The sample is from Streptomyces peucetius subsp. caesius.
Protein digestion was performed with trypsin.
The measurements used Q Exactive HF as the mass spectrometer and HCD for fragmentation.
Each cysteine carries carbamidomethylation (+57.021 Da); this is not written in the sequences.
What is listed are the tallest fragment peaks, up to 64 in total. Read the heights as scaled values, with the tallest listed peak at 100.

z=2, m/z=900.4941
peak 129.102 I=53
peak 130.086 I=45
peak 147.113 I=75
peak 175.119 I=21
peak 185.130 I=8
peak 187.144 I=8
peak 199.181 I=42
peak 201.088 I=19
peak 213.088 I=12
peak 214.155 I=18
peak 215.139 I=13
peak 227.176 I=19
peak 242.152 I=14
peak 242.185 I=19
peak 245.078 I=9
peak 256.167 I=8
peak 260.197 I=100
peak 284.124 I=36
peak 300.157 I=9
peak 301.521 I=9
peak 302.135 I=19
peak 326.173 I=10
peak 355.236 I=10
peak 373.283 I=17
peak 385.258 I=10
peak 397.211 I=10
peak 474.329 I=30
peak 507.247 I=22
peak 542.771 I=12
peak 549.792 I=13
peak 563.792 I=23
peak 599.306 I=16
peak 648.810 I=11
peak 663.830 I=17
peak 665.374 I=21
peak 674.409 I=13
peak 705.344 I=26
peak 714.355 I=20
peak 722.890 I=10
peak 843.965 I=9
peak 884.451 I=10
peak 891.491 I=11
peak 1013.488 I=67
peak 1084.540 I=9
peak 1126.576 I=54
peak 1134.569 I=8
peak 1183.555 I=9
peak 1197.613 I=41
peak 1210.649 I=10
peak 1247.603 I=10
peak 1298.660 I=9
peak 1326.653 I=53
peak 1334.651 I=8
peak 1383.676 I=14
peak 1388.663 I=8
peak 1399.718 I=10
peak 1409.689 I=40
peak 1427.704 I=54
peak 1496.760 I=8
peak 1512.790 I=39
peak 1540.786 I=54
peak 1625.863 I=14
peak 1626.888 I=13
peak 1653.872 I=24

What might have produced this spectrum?
1. IIEDREQEIAETIIK, probability 0.99

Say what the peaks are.
129.102 [y1-H2O], 130.086 [y1-NH3], 147.113 [y1], 185.130 [internal IA], 187.144 [internal TI-CO], 199.181 [a2], 201.088 [internal AE], 215.139 [internal TI], 227.176 [b2], 242.185 [y2-H2O], 245.078 [internal ED], 260.197 [y2], 284.124 [internal AET-H2O], 302.135 [internal AET], 373.283 [y3], 474.329 [y4], 507.247 [b8²⁺], 563.792 [b9²⁺], 599.306 [b10²⁺], 663.830 [b11²⁺], 665.374 [y11²⁺], 674.409 [y6], 705.344 [b12-H2O²⁺], 714.355 [b12²⁺], 722.890 [y12²⁺], 884.451 [b7], 891.491 [p-H2O²⁺], 1013.488 [b8], 1126.576 [b9], 1197.613 [b10], 1298.660 [a11], 1326.653 [b11], 1409.689 [b12-H2O], 1427.704 [b12], 1512.790 [a13], 1540.786 [b13], 1653.872 [b14]

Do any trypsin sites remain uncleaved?
1 missed, following R5.

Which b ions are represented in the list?
b2, b7, b8, b9, b10, b11, b12, b13 and b14.

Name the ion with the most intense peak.
Peak at m/z 260.197, assigned y2: the last 2 residues (IK), charge 1+.